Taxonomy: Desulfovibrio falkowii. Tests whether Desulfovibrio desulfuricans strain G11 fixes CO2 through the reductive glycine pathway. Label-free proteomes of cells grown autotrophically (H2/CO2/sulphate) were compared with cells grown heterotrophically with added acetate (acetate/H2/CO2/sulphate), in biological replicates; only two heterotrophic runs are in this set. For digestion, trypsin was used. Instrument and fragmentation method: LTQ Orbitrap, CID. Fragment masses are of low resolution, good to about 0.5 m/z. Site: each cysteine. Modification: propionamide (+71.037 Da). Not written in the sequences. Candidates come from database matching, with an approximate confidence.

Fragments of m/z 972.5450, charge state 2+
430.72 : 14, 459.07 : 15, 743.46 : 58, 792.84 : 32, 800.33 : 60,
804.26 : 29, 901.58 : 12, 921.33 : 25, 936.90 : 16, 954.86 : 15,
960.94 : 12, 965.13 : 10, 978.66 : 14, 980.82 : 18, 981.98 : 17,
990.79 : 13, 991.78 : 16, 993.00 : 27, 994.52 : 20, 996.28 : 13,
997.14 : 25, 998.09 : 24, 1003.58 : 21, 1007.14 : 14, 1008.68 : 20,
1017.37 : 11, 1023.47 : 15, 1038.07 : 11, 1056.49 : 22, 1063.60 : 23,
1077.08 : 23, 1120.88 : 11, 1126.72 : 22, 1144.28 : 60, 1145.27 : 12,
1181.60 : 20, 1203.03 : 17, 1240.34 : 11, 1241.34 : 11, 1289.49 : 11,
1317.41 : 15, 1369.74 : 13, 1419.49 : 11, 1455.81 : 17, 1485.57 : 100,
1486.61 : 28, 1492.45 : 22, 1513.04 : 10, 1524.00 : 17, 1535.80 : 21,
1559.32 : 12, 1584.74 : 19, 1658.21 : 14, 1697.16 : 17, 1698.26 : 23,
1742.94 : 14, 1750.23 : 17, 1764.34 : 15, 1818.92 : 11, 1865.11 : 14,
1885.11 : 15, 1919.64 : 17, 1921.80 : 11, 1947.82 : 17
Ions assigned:
m/z 800.33: y7
m/z 901.58: y8 +T
m/z 1317.41: y12
m/z 1485.57: y14 +PA
m/z 743.46: y14++
m/z 1584.74: y15 +V
m/z 792.84: y15++
m/z 459.07: b4
m/z 1144.28: b11
m/z 1369.74: b13 +PQ
m/z 1145.27: b11 iso1
m/z 1486.61: y14 iso1
Best hit: VFIVPADSTLTPQDVLTK
How sure: strong
Modifications: none | Precursor error: +7.1 ppm | Cleavages seen: 6 of 17 | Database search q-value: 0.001 | Species: Desulfovibrio falkowii | Measured neutral mass: 1943.075 Da | Stretches of unproven order: V1-I3, P5-A6, D7-L10, P12-Q13, D14-K18